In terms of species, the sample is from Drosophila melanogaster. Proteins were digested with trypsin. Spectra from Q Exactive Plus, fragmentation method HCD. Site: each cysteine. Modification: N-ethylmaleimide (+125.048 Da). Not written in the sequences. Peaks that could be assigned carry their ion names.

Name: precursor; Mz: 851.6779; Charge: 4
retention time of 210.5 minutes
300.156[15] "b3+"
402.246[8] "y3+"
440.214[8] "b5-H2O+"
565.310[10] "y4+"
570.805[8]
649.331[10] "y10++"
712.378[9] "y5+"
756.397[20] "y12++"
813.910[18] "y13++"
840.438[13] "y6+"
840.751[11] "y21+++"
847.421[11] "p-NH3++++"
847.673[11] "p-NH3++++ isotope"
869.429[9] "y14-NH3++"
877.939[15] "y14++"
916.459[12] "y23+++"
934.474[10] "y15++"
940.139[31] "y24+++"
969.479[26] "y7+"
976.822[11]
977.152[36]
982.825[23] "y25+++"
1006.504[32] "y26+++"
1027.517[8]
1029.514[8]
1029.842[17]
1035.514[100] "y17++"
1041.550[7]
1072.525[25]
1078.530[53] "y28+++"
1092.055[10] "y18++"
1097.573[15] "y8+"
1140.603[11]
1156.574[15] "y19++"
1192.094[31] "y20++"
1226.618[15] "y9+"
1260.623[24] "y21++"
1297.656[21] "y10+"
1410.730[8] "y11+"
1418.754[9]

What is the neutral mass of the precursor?
3402.682 Da, obtained as 4 × (m/z − 1.00728).

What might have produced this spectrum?
GLESAQANLHAEIDSLQDTLAEKEQFYVQR, 99%

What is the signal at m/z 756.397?
Ion y12++ is the peak at m/z 756.397: the last 12 residues (TLAEKEQFYVQR), charge 2+.

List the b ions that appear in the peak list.
b3.